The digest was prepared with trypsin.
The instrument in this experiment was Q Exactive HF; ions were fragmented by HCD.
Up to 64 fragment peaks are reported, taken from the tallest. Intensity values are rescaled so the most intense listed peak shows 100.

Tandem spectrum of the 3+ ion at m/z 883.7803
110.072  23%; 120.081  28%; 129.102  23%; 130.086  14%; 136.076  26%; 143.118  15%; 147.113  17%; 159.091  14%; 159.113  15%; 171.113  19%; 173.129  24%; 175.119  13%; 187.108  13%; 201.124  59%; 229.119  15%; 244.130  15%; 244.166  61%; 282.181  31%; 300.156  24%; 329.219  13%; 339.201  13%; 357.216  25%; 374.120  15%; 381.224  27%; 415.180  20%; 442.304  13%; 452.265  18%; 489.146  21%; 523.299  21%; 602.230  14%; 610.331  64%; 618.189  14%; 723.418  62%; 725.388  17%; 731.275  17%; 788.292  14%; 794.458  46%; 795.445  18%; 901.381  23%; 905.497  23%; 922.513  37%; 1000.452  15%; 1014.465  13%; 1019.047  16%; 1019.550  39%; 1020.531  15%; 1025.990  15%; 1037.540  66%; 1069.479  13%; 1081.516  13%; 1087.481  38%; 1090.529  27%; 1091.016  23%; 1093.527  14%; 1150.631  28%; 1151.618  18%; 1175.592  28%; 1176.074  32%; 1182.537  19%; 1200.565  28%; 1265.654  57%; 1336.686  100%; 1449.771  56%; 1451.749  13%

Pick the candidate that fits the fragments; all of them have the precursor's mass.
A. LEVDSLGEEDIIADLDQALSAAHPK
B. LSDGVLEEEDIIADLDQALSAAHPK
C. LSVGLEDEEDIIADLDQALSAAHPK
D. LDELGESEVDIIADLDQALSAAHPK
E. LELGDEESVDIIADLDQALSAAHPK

Answer: C
Matches (b and y ions) = 17 for A, 18 for B, 21 for C, 18 for D and 17 for E.

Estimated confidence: secure, 99%
Peak identities: 147.11 is y1 | 244.17 is y2 | 381.22 is y3 | 452.27 is y4 | 523.30 is y5 | 610.33 is y6 | 723.42 is y7 | 794.46 is y8 | 922.51 is y9 | 1037.54 is y10 | 1150.63 is y11 | 1265.65 is y12 | 1336.69 is y13 | 1449.77 is y14 | 725.39 is y14++ | 1025.99 is y19++ | 1090.53 is y20++ | 201.12 is b2 | 357.22 is b4 | 1087.48 is b10 | 1200.57 is b11 | 129.10 is y1-H2O | 130.09 is y1-NH3 | 1081.52 is y20-H2O++ | 282.18 is b3-H2O | 339.20 is b4-H2O | 1069.48 is b10-H2O | 173.13 is a2 | 329.22 is a4 | 143.12 is int. GL-CO | 159.11 is int. SV-CO | 171.11 is int. GL | 187.11 is int. SV | 229.12 is int. DI | 244.13 is int. SVG | 300.16 is int. GLE | 374.12 is int. EDE | 415.18 is int. GLED | 489.15 is int. DEED | 110.07 is imm. H